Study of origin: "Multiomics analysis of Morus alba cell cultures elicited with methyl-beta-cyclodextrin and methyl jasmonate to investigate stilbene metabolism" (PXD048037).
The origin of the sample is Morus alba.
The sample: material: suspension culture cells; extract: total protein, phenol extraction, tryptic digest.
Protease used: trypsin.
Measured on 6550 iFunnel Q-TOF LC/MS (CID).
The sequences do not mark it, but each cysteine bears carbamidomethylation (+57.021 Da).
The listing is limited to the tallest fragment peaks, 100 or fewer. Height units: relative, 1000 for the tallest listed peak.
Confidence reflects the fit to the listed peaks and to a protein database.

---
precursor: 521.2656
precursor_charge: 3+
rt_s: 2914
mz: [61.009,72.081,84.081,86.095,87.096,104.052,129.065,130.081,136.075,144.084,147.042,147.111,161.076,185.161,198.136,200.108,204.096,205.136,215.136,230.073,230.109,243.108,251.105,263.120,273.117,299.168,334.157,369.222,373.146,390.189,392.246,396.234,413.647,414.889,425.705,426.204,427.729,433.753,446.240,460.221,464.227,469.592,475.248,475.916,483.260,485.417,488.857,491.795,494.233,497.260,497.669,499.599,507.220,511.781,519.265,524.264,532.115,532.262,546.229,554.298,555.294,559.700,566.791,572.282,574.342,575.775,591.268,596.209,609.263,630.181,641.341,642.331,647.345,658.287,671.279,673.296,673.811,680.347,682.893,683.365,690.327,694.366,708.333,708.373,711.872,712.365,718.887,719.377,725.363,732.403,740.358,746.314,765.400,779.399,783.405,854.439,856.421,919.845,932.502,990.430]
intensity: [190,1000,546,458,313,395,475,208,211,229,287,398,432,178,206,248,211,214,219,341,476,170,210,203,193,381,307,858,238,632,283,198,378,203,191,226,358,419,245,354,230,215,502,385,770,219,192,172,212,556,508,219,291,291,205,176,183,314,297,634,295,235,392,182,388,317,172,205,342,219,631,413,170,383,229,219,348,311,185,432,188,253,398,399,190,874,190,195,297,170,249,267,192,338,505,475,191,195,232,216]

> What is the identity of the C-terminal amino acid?
Residue: arginine (R).

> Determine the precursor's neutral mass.
1560.775 Da, which is the difference m/z − 1.00728 multiplied by 3.

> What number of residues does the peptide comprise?
Its length is 16 residues.

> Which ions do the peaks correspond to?
369.222 (y3); 483.260 (y4); 554.298 (y5); 641.341 (y6); 712.365 (y7); 783.405 (y8); 854.439 (y9); 427.729 (y9++); 609.263 (b6); 708.333 (b7); 694.366 (y7-H2O); 765.400 (y8-H2O); 497.260 (y11-NH3++); 690.327 (b7-H2O); 161.076 (a2); 273.117 (int SAN); 299.168 (int GVAA); 72.081 (imm V); 86.095 (imm L/I); 104.052 (imm M); 136.075 (imm Y)

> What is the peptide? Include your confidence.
{"MGSYLGVAAASANPPR": "99%"}

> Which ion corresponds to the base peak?
For m/z 72.081, the assignment is imm V: the immonium ion of valine.